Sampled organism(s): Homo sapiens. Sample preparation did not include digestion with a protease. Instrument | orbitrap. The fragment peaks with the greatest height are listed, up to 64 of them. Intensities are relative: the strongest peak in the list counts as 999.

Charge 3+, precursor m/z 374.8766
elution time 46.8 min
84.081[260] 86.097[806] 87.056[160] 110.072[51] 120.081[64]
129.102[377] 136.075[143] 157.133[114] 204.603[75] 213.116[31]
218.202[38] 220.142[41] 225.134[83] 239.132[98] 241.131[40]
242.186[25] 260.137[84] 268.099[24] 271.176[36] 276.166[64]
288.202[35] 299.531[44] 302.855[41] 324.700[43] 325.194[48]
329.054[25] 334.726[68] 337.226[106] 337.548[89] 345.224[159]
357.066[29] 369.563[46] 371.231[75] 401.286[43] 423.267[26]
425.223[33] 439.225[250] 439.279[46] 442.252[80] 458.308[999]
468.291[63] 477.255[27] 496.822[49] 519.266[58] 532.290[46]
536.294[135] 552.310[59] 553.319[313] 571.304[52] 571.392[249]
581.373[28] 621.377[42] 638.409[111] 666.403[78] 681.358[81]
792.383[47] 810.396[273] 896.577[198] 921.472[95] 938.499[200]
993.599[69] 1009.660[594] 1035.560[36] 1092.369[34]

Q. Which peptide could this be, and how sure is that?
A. ALKEEITRY
Conf.: confident
Also possible: none

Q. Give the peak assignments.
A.
y(3) 439.225
y(4) 552.310
y(5) 681.358
y(6) 810.396
y(7) 938.499
b(5) 571.304
y(6)-H2O 792.383
y(7)-NH3 921.472
a(2) 157.133
immonium K-NH3 84.081
immonium L/I 86.097
immonium Y 136.075
Probable second peptide in the scan: NPRGKIGLRL/3 at m/z 375.24, with y(2) 288.202, y(3) 401.286, b(4) 425.223, y(4) 458.308, b(5) 553.319, y(5) 571.392, b(6) 666.403, y(9) 1009.660